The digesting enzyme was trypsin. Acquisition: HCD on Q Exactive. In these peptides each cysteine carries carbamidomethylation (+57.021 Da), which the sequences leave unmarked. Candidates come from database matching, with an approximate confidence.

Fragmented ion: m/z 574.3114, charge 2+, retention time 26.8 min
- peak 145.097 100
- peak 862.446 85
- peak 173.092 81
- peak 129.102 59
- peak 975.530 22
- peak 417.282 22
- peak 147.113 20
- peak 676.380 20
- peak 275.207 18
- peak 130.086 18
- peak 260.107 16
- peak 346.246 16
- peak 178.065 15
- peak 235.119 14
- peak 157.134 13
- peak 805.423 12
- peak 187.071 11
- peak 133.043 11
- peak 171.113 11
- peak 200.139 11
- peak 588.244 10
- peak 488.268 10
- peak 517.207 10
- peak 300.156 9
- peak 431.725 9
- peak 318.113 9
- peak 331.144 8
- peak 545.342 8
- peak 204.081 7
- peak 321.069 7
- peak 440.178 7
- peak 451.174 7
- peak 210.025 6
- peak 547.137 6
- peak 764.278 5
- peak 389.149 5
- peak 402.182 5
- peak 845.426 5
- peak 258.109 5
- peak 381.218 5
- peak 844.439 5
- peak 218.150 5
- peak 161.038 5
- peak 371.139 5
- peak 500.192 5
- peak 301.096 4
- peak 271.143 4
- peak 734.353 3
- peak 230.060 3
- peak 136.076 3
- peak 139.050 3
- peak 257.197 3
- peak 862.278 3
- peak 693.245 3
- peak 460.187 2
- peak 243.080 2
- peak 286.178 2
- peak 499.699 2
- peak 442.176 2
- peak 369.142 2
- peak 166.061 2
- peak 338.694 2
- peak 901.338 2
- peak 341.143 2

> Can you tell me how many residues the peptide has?
The peptide is 11 residues long.

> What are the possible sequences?
TAIGEMQAAKK
Estimated confidence: 0.99

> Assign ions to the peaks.
y1 147.113, y2 275.207, y3 346.246, y4 417.282, y5 545.342, y6 676.380, y6++ 338.694, y7 805.423, y8 862.446, y8++ 431.725, y9 975.530, y9++ 488.268, b2 173.092, b3 286.178, y1-H2O 129.102, y1-NH3 130.086, y2-H2O 257.197, y8-H2O 844.439, y8-NH3 845.426, a2 145.097, int. IG 171.113, int. GE 187.071, int. AK 200.139, int. MQ 260.107, int. QAA 271.143, int. IGE 300.156, int. GEM 318.113, int. MQA 331.144, int. EMQ-H2O 371.139, int. EMQ 389.149, int. MQAA 402.182, int. EMQA 460.187